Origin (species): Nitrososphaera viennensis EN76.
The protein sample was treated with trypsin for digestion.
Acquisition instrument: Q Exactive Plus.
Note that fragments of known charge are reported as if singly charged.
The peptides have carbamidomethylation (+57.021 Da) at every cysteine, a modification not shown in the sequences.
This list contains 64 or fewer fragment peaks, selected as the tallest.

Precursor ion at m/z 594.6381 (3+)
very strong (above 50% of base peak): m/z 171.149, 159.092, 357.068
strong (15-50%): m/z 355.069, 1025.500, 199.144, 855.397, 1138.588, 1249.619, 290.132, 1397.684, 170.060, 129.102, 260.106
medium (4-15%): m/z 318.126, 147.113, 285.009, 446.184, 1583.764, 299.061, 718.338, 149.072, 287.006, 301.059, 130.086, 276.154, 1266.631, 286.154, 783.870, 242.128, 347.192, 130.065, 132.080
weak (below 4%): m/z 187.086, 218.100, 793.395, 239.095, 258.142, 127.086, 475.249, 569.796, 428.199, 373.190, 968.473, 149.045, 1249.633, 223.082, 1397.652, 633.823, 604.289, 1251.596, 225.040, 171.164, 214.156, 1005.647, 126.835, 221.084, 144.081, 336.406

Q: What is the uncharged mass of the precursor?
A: Neutral mass = 3 × (m/z − 1.00728) = 1780.892 Da.

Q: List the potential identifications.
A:
- VVWMQLGIHNEQAEK 99%

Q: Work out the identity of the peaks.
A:
- 129.102: y1-18
- 130.086: y1-17
- 147.113: y1
- 159.092: immonium W
- 171.149: a2
- 199.144: b2
- 258.142: y2-18
- 260.106: int. MQ
- 276.154: y2
- 286.154: int. VW
- 290.132: int. WM-28
- 318.126: int. WM
- 347.192: y3
- 373.190: int. MQL
- 428.199: y7^2
- 446.184: int. WMQ
- 475.249: y4
- 569.796: y10^2
- 604.289: y5
- 633.823: y11^2
- 718.338: y6
- 783.870: y13-17^2
- 855.397: y7
- 968.473: y8
- 1025.500: y9
- 1138.588: y10
- 1249.619: y11-17
- 1266.631: y11
- 1397.684: y12
- 1583.764: y13

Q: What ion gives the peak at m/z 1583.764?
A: The signal at m/z 1583.764 is annotated y13: the last 13 residues (WMQLGIHNEQAEK), charge 1+.